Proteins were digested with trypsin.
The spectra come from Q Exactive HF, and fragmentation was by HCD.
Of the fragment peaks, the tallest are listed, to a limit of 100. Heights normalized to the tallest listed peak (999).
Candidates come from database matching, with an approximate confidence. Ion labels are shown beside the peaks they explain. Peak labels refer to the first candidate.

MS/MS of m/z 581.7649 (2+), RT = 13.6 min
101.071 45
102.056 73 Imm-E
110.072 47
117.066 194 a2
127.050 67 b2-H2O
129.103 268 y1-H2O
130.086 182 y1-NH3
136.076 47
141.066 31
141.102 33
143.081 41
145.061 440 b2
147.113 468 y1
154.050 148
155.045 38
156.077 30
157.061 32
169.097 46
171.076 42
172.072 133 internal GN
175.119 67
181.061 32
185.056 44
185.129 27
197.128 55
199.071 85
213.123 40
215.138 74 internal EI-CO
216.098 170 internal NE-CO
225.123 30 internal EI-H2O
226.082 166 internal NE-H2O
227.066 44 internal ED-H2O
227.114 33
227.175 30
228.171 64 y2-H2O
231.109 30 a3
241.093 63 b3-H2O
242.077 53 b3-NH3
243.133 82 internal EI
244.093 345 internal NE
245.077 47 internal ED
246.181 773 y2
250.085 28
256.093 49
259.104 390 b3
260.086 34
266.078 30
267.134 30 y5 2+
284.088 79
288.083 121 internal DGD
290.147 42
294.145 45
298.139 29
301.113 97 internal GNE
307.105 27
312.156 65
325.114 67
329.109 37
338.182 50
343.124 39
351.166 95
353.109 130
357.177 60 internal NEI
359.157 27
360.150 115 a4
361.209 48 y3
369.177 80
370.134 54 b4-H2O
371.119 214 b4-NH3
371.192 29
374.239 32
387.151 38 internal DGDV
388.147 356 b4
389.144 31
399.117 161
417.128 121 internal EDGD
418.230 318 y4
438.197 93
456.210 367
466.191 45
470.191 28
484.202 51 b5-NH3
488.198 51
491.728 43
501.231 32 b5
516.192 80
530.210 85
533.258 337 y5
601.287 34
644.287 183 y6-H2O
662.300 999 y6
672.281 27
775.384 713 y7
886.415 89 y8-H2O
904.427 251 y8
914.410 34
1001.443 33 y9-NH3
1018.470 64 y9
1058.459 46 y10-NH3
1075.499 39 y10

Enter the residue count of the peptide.
Peptide length = 11 residues.

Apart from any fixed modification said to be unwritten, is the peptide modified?
No modification to report.

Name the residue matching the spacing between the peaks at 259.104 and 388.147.
The step is 129.043; glutamate (E) has residue mass 129.043 and matches it.

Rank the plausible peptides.
SGNEIEDGDVK
Confidence: almost certain, 99%